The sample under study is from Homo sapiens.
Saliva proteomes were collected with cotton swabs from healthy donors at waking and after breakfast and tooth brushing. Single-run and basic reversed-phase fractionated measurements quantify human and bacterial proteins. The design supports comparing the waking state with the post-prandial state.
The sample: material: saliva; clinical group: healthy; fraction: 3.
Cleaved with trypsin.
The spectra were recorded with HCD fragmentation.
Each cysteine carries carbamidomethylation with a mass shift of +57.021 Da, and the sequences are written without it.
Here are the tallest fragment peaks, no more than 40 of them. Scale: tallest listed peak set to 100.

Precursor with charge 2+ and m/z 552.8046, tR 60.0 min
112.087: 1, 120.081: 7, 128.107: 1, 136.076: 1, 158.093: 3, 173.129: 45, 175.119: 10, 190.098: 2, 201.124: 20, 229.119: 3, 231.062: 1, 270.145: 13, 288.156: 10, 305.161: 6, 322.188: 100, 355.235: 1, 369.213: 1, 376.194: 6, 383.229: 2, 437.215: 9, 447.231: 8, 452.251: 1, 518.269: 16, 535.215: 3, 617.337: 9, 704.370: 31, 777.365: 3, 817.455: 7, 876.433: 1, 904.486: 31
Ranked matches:
1. SISISVAAGGSR	confident
PTMs: none
Elemental formula: C45H81N15O17
Theoretical neutral mass: 1103.5935 Da
Error: +1.0 ppm
Matched intensity: 60%
Bonds covered: 8 of 11
Order not shown by the fragments: S1-I2, G9-S11
Labelled peaks:
y1: 175.119
y4: 376.194
y5: 447.231
y6: 518.269
y7: 617.337
y8: 704.370
y9: 817.455
y10: 904.486
b2: 201.124
b3: 288.156
y1-17: 158.093
b3-18: 270.145
b4-18: 383.229
a2: 173.129
imm(R-17): 112.087